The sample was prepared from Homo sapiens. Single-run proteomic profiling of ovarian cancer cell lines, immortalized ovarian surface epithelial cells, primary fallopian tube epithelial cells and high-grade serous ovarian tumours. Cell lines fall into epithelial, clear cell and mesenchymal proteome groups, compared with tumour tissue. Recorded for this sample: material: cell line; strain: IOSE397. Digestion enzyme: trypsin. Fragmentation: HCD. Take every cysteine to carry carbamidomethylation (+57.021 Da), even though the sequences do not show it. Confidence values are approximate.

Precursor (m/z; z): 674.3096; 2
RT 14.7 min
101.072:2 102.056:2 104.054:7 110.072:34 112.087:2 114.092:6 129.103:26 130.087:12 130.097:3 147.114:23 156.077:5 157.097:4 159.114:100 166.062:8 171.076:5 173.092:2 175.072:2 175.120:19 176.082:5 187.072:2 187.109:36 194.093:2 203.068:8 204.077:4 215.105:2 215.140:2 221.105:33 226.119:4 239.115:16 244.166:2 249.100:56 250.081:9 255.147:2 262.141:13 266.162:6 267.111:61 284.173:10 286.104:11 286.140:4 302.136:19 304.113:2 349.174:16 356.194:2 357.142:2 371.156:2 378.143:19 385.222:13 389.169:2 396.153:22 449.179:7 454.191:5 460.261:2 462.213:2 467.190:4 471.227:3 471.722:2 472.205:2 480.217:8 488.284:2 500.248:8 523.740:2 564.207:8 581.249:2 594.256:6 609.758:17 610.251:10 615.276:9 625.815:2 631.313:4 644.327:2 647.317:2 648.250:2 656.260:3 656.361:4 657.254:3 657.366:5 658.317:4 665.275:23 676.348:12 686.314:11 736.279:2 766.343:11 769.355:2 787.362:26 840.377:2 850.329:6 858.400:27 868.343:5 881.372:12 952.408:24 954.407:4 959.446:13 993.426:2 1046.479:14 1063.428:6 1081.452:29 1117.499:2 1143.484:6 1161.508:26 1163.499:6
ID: SVDSTATADDTHK - 99%
Modified residues: none
Molecular formula: C53H86N16O25
Precursor error: +7.2 ppm
Matched intensity: 42%
Bonds covered: 11 of 12
From protein: Erbin (ERBIN, Q96RT1)
Protein's organism: Homo sapiens
Order not shown by the fragments: S1-V2
Fragment assignments: 159.114 [a2]; 187.109 [b2]; 110.072 [Imm-H]; 858.400 [y8]; 129.103 [y1-H2O]; 787.362 [y7]; 1161.508 [y11]; 147.114 [y1]; 302.136 [b3]; 1046.479 [y10]; 959.446 [y9]; 385.222 [y3]; 130.087 [y1-NH3]; 686.314 [y6]; 286.104 [int. DST-H2O]; 284.173 [y2]; 615.276 [y5]; 500.248 [y4]; 266.162 [y2-H2O]; 471.227 [y9-H2O²⁺]; 472.205 [b5-H2O]; 389.169 [b4]; 523.740 [y10²⁺]; 371.156 [b4-H2O]; 304.113 [int. DST]; 769.355 [y7-H2O]